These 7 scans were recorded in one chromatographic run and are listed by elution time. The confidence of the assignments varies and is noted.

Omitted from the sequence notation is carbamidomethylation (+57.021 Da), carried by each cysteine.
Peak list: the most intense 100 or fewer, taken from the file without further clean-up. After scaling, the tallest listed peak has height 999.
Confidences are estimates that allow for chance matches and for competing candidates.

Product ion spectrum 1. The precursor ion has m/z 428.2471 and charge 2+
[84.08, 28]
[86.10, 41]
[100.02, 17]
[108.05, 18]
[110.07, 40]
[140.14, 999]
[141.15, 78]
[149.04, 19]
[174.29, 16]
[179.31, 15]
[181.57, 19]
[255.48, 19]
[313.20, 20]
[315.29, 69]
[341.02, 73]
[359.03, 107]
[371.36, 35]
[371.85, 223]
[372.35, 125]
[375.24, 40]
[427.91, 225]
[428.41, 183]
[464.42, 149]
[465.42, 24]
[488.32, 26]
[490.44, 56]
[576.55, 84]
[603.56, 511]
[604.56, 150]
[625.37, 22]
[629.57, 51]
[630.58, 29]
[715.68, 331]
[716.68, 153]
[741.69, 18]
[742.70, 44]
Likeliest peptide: MVHLLSR
How sure: 0.90
Modified residues: none
Formula: C37H66N12O9S
Error: +0.0 ppm
Share of listed intensity explained: 5%
Cleavages seen: 3 of 6
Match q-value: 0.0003
Assignments: y3 375.24; y4 488.32; y5 625.37; y5^2 313.20; imm. L/I 86.10; imm. H 110.07

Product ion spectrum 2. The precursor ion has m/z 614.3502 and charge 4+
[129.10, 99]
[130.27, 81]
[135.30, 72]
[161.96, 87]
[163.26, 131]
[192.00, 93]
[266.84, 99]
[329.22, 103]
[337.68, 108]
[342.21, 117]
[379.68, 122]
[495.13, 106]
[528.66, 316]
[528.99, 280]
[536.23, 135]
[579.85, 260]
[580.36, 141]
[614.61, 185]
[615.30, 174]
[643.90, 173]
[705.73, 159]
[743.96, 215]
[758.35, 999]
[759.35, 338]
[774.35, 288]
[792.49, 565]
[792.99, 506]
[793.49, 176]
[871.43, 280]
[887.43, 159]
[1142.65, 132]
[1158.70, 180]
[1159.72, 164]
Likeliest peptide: QRAEGTDIPTVKPLKPRPEPPK
How sure: 0.60
Assignments: y10 1158.70; y10^2 579.85; y11^2 643.90; y13^2 743.96; y14^2 792.49; y14^3 528.66; b7 758.35; b7^2 379.68; b8 871.43; y1-H2O 129.10; TVK internal 329.22; y14^3 isotope 528.99; y10^2 isotope 580.36; b7 isotope 759.35; y14^2 isotope 792.99; y14^2 2nd isotope 793.49

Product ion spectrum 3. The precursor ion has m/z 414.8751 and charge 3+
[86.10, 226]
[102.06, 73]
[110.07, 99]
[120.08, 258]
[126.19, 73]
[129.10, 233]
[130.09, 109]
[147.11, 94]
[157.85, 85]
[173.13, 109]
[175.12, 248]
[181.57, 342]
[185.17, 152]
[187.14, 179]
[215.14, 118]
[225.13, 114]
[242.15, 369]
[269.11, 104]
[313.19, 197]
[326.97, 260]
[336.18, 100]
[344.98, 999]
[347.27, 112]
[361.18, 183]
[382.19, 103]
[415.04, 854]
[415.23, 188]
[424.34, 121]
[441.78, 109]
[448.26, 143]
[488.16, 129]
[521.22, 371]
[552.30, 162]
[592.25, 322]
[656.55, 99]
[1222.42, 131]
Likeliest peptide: MHLAVVACGER
How sure: 0.99
Modified residues: only the fixed ones
Formula: C51H87N17O15S2
Error: +2.1 ppm
Share of listed intensity explained: 25%
Cleavages seen: 7 of 10
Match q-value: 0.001
Assignments: y1 175.12; y3 361.18; y4 521.22; y5 592.25; b2 269.11; b3 382.19; b5 552.30; imm. L/I 86.10; imm. E 102.06; imm. H 110.07

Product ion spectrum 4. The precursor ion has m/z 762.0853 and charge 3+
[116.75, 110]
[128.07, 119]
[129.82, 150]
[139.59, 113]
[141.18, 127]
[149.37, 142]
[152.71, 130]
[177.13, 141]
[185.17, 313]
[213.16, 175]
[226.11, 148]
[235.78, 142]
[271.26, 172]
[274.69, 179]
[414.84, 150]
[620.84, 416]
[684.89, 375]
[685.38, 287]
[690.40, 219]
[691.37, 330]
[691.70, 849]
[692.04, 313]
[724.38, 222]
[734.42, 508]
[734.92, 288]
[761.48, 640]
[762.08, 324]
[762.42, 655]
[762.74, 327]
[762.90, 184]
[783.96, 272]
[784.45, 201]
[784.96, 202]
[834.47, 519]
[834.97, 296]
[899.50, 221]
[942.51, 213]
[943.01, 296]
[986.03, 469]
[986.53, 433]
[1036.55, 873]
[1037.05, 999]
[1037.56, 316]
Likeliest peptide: IVTSSETVVKPMTRPQAVNAR
How sure: 0.90
Modified residues: none
Formula: C97H170N30O31S
Error: -1.2 ppm
Share of listed intensity explained: 52%
Cleavages seen: 8 of 20
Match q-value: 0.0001
Assignments: y11^2 620.84; y12^2 684.89; y13^2 734.42; y14^2 783.96; y15^2 834.47; y17^2 942.51; y18^2 986.03; y19^2 1036.55; y19^3 691.37; b2 213.16; a2 185.17; y13^2 isotope 734.92; y15^2 isotope 834.97; y17^2 isotope 943.01; y18^2 isotope 986.53; y19^2 isotope 1037.05; y19^2 2nd isotope 1037.56

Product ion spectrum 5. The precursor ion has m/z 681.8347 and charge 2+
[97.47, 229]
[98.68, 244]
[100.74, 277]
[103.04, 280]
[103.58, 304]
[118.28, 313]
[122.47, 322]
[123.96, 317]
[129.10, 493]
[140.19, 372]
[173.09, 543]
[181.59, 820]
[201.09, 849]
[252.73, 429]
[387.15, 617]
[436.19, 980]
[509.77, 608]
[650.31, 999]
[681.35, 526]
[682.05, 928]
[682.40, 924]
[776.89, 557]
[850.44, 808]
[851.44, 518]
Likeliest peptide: AESGPASLTICEK
How sure: 0.90
Modified residues: only the fixed ones
Formula: C56H95N15O22S
Error: +3.8 ppm
Share of listed intensity explained: 44%
Cleavages seen: 5 of 12
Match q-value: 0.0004
Assignments: y3 436.19; y5 650.31; y7 850.44; y9^2 509.77; b2 201.09; y1-H2O 129.10; a2 173.09; y7 isotope 851.44

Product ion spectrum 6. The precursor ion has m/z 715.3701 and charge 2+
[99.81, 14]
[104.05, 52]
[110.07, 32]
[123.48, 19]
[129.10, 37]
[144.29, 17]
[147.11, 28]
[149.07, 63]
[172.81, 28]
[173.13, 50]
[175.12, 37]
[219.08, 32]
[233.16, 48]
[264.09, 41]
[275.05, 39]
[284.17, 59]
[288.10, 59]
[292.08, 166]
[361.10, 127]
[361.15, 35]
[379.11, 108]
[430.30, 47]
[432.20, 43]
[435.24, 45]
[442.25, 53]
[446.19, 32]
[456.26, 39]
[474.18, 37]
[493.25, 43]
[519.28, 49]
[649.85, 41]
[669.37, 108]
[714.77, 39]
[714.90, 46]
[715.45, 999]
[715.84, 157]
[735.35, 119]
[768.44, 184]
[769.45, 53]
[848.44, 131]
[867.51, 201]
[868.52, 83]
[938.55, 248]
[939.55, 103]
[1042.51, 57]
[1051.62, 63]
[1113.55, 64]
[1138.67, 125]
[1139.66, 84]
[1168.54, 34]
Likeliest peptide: MCSLAVVNLGTHK
How sure: 0.99
Modified residues: only the fixed ones
Formula: C60H104N18O18S2
Error: +2.7 ppm
Share of listed intensity explained: 47%
Cleavages seen: 10 of 12
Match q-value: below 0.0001
Assignments: y1 147.11; y2 284.17; y4 442.25; y6 669.37; y7 768.44; y8 867.51; y9 938.55; y10 1051.62; y11 1138.67; y12^2 649.85; b2 292.08; b3 379.11; y1-H2O 129.10; b3-H2O 361.10; b4-H2O 474.18; a2 264.09; CSLA internal 432.20; imm. M 104.05; imm. H 110.07; y7 isotope 769.45; y8 isotope 868.52; y9 isotope 939.55; y11 isotope 1139.66

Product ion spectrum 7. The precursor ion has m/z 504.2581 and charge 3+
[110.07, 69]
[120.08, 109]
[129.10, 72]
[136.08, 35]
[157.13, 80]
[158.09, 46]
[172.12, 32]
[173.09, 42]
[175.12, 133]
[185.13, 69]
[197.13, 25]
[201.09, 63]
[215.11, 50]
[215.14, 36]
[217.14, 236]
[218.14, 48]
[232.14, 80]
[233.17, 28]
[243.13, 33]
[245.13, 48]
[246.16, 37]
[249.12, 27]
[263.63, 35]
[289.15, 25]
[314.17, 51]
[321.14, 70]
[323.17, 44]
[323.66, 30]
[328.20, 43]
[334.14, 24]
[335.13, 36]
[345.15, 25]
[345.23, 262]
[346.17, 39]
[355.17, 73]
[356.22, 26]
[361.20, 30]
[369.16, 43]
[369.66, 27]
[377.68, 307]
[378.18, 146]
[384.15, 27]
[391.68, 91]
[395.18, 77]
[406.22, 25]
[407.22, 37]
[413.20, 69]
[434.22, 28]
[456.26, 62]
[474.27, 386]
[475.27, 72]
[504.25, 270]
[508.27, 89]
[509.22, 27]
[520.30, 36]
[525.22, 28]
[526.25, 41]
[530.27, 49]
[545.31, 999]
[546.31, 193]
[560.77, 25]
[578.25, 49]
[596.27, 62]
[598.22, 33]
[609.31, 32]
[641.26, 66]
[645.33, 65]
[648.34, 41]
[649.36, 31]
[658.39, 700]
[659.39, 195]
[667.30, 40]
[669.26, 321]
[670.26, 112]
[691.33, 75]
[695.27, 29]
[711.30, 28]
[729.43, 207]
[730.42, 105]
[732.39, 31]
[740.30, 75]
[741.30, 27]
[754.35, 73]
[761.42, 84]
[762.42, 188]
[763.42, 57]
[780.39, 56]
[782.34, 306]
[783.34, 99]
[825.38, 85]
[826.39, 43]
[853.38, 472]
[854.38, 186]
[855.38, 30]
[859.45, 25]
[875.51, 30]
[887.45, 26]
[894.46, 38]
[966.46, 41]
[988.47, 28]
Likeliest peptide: AWHGGCLALAELGR
How sure: 0.99
Modified residues: only the fixed ones
Formula: C66H103N21O18S
Error: +0.9 ppm
Share of listed intensity explained: 62%
Cleavages seen: 9 of 13
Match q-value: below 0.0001
Assignments: y1 175.12; y2 232.14; y3 345.23; y4 474.27; y5 545.31; y6 658.39; y7 729.43; b3 395.18; b6 669.26; b6^2 335.13; b7 782.34; b7^2 391.68; b8 853.38; b9 966.46; y1-NH3 158.09; y2-NH3 215.11; y3-NH3 328.20; y4-H2O 456.26; y7-H2O^2 356.22; a6 641.26; a7 754.35; a8 825.38; LA-CO internal 157.13; AE-CO internal 173.09; LA internal 185.13; AE internal 201.09; EL-CO internal 215.14; EL internal 243.13; LAE internal 314.17; imm. H 110.07; y4 isotope 475.27; y5 isotope 546.31; y6 isotope 659.39; b6 isotope 670.26; b7 isotope 783.34; a8 isotope 826.39; b8 isotope 854.38; b8 2nd isotope 855.38

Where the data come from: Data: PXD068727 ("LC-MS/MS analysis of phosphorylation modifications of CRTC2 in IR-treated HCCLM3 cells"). Taxonomy: Homo sapiens. CRTC2 pull-down with Dynabeads from irradiated cells; reduction, alkylation, overnight trypsin digestion; EASY-nLC 1200 C18 nano-LC, 130 min gradient; Orbitrap Eclipse, data-dependent acquisition, MS1 60,000 and MS2 15,000 resolution. Conditions of this sample: strain: HCCLM3; material: cells; treatment: ionizing irradiation; extract: CRTC2 pull-down, tryptic digest. Digest: trypsin. Spectra from Orbitrap Eclipse, fragmentation method HCD.